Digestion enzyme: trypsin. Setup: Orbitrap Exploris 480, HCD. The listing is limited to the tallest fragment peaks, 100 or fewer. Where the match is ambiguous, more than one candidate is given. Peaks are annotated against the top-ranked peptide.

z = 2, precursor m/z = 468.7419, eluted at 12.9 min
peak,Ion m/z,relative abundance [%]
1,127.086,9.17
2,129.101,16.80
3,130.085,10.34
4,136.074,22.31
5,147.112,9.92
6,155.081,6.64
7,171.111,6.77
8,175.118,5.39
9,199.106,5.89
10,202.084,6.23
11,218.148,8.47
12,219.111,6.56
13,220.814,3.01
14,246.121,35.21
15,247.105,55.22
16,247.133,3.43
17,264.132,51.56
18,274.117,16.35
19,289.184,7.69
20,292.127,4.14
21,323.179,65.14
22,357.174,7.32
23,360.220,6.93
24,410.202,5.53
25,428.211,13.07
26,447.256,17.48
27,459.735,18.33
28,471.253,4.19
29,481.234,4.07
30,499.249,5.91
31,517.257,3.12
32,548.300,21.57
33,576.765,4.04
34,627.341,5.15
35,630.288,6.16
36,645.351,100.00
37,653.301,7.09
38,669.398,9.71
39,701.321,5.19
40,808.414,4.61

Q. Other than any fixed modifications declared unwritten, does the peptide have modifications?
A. No modification to report.

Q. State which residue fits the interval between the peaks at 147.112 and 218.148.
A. gap=71.036; residue=alanine (A); residue mass=71.037

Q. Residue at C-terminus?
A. K, lysine.

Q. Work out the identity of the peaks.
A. 645.351 [y7]; 323.179 [y7^2]; 264.132 [a2]; 136.074 [immonium Y]; 548.300 [y6]; 459.735 [precursor-H2O^2]; 447.256 [y5]; 129.101 [y1-H2O]; 274.117 [b2-H2O]; 428.211 [int(PTSAA)]; 130.085 [y1-NH3]; 147.112 [y1]; 218.148 [y2]; 289.184 [y3]; 357.174 [int(PTSA)]; 360.220 [y4]; 171.111 [int(PT-CO)]; 630.288 [b6-H2O]; 499.249 [int(PTSAAA)]; 199.106 [int(PT)]; 701.321 [b7-H2O]; 627.341 [y7-H2O]; 808.414 [y8]; 292.127 [b2]

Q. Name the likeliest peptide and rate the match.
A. QYPTSAAAK (near certain)

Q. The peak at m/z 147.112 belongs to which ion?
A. Peak m/z 147.112 -> y1: the last residue (K), charge 1+.

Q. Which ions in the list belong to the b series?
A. b2.